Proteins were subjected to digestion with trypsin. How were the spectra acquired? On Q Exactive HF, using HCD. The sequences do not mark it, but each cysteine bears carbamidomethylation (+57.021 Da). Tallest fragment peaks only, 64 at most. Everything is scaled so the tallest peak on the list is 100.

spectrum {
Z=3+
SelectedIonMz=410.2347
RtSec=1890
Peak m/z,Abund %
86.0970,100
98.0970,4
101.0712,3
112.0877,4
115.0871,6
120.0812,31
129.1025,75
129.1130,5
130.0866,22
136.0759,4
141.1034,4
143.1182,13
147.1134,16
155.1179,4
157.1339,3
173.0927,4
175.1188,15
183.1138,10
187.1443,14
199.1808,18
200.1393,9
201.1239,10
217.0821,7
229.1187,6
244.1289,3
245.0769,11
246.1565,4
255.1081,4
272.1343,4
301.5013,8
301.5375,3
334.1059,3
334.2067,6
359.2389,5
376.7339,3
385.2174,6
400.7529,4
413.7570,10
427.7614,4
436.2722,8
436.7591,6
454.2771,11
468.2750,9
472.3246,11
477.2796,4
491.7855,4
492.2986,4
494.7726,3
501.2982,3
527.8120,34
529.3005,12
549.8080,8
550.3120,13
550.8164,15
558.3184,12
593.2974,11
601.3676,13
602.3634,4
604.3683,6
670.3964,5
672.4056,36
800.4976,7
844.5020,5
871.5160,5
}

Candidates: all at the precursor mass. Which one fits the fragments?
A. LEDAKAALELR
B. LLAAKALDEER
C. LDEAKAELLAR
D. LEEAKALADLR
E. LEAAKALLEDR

Selected: C, LDEAKAELLAR. Matched b and y ions: 6 for A, 1 for B, 10 for C, 1 for D and 2 for E.

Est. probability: 99%
Peak annotations: Imm-L/I = 86.0970, Imm-R-NH3 = 112.0877, Imm-R = 129.1130, y1 = 175.1188, a2 = 201.1239, b2 = 229.1187, y2 = 246.1565, y3 = 359.2389, y7^2 = 400.7529, y8-NH3^2 = 427.7614, y8^2 = 436.2722, y4 = 472.3246, y9-H2O^2 = 491.7855, y5 = 601.3676, y6 = 672.4056, y7 = 800.4976